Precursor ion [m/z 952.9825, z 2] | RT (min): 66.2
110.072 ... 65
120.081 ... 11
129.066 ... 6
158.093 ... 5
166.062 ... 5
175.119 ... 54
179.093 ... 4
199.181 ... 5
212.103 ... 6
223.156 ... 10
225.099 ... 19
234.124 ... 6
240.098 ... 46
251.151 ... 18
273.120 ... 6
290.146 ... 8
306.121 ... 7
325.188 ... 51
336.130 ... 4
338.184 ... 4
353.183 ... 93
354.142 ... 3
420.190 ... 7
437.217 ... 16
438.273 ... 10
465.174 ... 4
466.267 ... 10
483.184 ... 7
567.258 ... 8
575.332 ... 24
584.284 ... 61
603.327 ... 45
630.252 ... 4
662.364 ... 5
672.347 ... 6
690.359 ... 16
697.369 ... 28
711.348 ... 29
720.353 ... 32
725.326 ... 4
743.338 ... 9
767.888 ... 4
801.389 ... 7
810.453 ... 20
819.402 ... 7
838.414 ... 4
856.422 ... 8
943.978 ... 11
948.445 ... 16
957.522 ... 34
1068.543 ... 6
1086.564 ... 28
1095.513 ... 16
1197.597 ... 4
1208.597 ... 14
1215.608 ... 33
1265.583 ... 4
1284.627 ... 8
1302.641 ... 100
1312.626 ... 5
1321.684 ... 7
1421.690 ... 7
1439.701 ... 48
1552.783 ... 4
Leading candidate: [Gln->pyro-Glu]-QQILHSEEFLIFFDR
ID confidence: 0.99
Next best: n/a
Mods: cyclisation to pyroglutamate on the N-terminus
Formula: C90H129N21O25
Calculated mass: 1903.9468 Da
Mass error: +1.9 ppm
Intensity explained: 93%
Source protein: Cytoplasmic dynein 1 intermediate chain 1 (DYNC1I1, O14576)
Protein positions: 222-236
Observed mass: 1903.950 Da
Fragment ions:
y1+: 175.119
y2+: 290.146
y3+: 437.217
y4+: 584.284
y5+: 697.369
y6+: 810.453
y7+: 957.522
y8+: 1086.564
y9+: 1215.608
y10+: 1302.641
y11+: 1439.701
y11++: 720.353
y12+: 1552.783
b2+: 240.098
b3+: 353.183
b4+: 466.267
b5+: 603.327
b6+: 690.359
b7+: 819.402
b8+: 948.445
b9+: 1095.513
b10+: 1208.597
b11+: 1321.684
y1-NH3+: 158.093
y2-NH3+: 273.120
y3-NH3+: 420.190
y4-NH3+: 567.258
y9-H2O+: 1197.597
y10-H2O+: 1284.627
y11-H2O+: 1421.690
y11-H2O++: 711.348
y12-H2O++: 767.888
b6-H2O+: 672.347
b7-H2O+: 801.389
a2+: 212.103
a3+: 325.188
a4+: 438.273
a5+: 575.332
a6+: 662.364
prec-H2O++: 943.978
int(LH-CO): 223.156
int(HS): 225.099
int(LH): 251.151
int(HSE-H2O): 336.130
int(LHS): 338.184
int(HSE): 354.142
int(HSEE): 483.184
immonium H: 110.072
immonium F: 120.081

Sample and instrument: Sample source (organism): Homo sapiens. enzyme=trypsin. How were the ions fragmented? By HCD.